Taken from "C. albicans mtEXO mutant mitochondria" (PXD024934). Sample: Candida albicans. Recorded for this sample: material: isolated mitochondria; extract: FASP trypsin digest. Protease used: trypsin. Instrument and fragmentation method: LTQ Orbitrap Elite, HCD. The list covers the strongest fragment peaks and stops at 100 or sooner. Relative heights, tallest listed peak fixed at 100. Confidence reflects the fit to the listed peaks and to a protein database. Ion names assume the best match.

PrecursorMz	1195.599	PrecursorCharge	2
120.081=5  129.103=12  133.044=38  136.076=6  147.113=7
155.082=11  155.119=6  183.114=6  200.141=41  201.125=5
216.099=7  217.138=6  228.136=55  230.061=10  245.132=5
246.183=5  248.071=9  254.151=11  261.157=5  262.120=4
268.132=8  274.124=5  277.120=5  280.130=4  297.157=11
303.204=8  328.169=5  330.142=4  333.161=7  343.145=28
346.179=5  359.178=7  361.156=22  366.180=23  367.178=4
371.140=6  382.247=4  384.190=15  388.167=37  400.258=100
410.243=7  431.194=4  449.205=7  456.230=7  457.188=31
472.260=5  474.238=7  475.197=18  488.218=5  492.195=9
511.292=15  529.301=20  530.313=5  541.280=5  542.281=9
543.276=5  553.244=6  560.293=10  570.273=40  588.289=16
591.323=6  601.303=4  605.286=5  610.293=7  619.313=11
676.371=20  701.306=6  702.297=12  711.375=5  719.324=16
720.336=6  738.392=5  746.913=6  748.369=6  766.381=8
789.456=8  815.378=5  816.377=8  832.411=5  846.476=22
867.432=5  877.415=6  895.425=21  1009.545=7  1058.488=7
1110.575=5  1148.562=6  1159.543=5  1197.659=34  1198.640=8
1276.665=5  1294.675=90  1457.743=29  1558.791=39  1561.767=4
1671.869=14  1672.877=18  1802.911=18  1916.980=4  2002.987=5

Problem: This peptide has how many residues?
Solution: 21 residues.

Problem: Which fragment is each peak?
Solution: 147.113 y1 +K | 246.183 y2 +V | 303.204 y3 +G | 400.258 y4 +P | 529.301 y5 +E | 676.371 y6 +F | 789.456 y7 +L | 846.476 y8 +G | 1009.545 y9 +Y | 1294.675 y12 +PST | 1457.743 y13 +Y | 1558.791 y14 +T | 1671.869 y15 +I | 1802.911 y16 +M | 228.136 b2 +NL | 388.167 b3 +C[+57.0215] | 475.197 b4 +S | 588.289 b5 +I | 719.324 b6 +M | 832.411 b7 +I | 129.103 y1-H2O | 382.247 y4-H2O | 511.292 y5-H2O | 1276.665 y12-H2O | 371.140 b3-NH3 | 457.188 b4-H2O | 570.273 b5-H2O | 701.306 b6-H2O | 702.297 b6-NH3 | 815.378 b7-NH3 | 200.141 a2 | 560.293 a5 | 155.082 internal PG | 183.114 internal SI-H2O | 201.125 internal SI | 217.138 internal IM-CO | 230.061 internal C[+57.0215]S-H2O | 245.132 internal IM | 248.071 internal C[+57.0215]S | 254.151 internal PGV | 274.124 internal LC[+57.0215] | 277.120 internal FE | 328.169 internal MIT-H2O | 343.145 internal LC[+57.0215]S-H2O | 346.179 internal MIT | 361.156 internal LC[+57.0215]S | 431.194 internal FEPG | 449.205 internal TYPS | 474.238 internal LC[+57.0215]SI | 492.195 internal C[+57.0215]SIM | 619.313 internal PSTYGL | 120.081 imm. F | 133.044 imm. C(cam) | 136.076 imm. Y | 1672.877 y15 isotope

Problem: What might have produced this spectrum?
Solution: NLC[+57.0215]SIMITYPSTYGLFEPGVK [99%]

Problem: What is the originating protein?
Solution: Glycine cleavage system P protein (GCV2, A0A1D8PE97), residues 674 to 694.

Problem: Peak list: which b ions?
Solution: b2, b3, b4, b5, b6 and b7.